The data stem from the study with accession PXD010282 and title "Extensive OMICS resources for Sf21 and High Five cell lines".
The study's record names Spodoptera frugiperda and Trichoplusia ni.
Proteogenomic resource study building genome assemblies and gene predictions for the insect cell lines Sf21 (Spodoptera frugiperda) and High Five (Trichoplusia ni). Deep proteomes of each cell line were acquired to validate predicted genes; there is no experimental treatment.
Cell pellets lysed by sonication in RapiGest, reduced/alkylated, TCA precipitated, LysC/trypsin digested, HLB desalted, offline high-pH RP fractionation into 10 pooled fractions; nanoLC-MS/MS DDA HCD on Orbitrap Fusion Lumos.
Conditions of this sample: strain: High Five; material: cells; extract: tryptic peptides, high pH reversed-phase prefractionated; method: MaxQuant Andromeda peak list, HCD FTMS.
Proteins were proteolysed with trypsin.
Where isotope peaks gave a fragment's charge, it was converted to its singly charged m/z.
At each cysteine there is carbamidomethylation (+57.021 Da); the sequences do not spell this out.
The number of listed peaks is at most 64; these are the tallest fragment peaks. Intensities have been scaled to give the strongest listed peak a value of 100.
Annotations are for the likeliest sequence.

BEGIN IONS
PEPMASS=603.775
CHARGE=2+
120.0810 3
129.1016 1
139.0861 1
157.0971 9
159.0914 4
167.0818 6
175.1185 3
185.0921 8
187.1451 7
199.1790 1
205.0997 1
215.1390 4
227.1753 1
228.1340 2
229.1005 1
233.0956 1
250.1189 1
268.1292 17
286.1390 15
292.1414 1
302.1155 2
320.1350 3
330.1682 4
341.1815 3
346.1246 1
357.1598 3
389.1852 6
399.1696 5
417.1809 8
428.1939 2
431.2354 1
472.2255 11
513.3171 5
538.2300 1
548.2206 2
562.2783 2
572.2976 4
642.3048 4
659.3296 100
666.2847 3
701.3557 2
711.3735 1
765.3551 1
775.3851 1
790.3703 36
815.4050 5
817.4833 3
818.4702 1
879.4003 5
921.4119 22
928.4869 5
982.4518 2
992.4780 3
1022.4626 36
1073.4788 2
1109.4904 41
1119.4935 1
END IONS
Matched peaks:
| m/z | ion |
|---|---|
| 175.1185 | y1 +R |
| 431.2354 | y4 +QAG |
| 562.2783 | y5 +M |
| 659.3296 | y6 +P |
| 330.1682 | y6²⁺ |
| 790.3703 | y7 +M |
| 921.4119 | y8 +M |
| 1022.4626 | y9 +T |
| 1109.4904 | y10 +S |
| 185.0921 | b2 +PS |
| 286.1390 | b3 +T |
| 417.1809 | b4 +M |
| 548.2206 | b5 +M |
| 642.3048 | y6-NH3 |
| 167.0818 | b2-H2O |
| 268.1292 | b3-H2O |
| 399.1696 | b4-H2O |
| 157.0971 | a2 |
| 389.1852 | a4 |
| 205.0997 | int. TM-CO |
| 229.1005 | int. MP |
| 233.0956 | int. TM |
| 357.1598 | int. PMQ |
| 428.1939 | int. PMQA |
Leading candidate: PSTMMPMQAGR (almost certain)
Modifications: none
Explained intensity: 78%
Backbone bonds with an ion: 8 of 10
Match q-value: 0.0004
Measured neutral mass: 1205.535 Da
Order not shown by the fragments: Q8-G10